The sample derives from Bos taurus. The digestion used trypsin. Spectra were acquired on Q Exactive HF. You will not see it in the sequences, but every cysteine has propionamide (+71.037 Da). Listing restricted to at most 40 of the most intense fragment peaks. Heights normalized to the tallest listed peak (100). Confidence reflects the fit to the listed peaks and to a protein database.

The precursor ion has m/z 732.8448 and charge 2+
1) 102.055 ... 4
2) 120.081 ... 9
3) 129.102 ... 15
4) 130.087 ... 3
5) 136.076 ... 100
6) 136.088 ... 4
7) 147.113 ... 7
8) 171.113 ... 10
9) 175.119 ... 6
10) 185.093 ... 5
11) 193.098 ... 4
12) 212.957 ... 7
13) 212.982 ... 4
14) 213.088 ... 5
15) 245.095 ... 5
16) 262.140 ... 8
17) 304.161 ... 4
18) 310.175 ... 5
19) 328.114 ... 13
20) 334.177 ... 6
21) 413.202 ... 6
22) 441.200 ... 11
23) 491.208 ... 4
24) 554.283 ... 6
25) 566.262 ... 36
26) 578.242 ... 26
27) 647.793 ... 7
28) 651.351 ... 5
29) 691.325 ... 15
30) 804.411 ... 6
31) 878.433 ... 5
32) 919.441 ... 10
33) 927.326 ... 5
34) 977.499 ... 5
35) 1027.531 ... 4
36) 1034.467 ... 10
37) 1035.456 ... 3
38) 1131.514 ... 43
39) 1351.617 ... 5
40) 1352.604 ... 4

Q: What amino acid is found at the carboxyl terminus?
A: Residue: lysine (K).

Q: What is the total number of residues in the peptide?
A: A total of 13 residues.

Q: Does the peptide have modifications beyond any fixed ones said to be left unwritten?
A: No modification to report.

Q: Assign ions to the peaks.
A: 129.102 y1-H2O, 130.087 y1-NH3, 136.076 immonium Y, 147.113 y1, 171.113 b2, 185.093 int PD-CO, 213.088 int PD, 262.140 y2, 328.114 int PDD, 334.177 b3, 441.200 int PDDI, 491.208 y4, 554.283 int PDDII, 566.262 y10^2+, 578.242 y5, 647.793 y11^2+, 691.325 y6, 804.411 y7, 919.441 y8, 1034.467 y9, 1131.514 y10

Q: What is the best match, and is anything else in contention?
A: IGYPDDIISNDDK
Match confidence: 0.99

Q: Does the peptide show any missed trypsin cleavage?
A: None were missed.

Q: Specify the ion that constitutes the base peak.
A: That's immonium Y at m/z 136.076, in other words the immonium ion of tyrosine.